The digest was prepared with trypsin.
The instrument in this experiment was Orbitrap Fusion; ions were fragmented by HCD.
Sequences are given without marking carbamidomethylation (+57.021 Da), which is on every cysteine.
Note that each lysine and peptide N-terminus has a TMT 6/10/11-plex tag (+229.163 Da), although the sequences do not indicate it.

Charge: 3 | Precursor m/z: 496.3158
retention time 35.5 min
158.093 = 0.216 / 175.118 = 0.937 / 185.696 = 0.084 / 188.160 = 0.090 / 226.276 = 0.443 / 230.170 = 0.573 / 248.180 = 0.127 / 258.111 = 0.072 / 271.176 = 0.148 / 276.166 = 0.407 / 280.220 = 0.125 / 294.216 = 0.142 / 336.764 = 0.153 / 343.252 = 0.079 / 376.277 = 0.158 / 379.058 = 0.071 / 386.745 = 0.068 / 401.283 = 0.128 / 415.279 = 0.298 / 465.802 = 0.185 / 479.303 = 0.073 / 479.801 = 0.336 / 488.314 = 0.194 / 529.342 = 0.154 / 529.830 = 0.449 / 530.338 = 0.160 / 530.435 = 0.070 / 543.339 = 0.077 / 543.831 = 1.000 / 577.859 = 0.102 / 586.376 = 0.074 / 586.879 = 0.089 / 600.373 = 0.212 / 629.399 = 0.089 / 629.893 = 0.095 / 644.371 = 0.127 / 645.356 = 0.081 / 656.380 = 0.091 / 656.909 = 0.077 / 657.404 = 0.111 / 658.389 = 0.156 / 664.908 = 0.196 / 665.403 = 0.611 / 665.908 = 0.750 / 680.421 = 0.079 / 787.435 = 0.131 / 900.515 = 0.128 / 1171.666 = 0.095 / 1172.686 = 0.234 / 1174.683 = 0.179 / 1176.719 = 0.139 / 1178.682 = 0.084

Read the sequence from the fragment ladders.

The precursor appears at m/z 496.3158 with charge 3+; its neutral mass is 1485.926 Da.

Reading the y ions from the C-terminus, with water plus a proton (19.018) as the start:
y1 175.118: +156.100 = R
y3 401.283: +226.165 = a mass that would fit L/I + L/I
y4 529.342: +128.059 = Q
y5 658.389: +129.047 = E
y6 787.435: +129.046 = E
y7 900.515: +113.080 = L/I
From the final y ion to the whole peptide (MH+): 586.42 = K(+229.16) with the terminal +229.16

What the steps support is KLEEQ{226.165}R; they leave the rest open. L is written for L/I.

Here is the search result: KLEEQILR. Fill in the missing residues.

226.165 Da is IL, whose residues add up to 226.168.
Calculated mass 1485.928 Da; observed 1485.926 Da.

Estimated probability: 99%
Ion assignments: 175.12 (y1), 401.28 (y3), 529.34 (y4), 658.39 (y5), 787.44 (y6), 900.52 (y7), 294.22 (b1(2+)), 415.28 (b3(2+)), 479.80 (b4(2+)), 543.83 (b5(2+)), 600.37 (b6(2+)), 656.91 (b7(2+)), 158.09 (y1-NH3), 271.18 (y2-NH3), 230.17 (whole tag)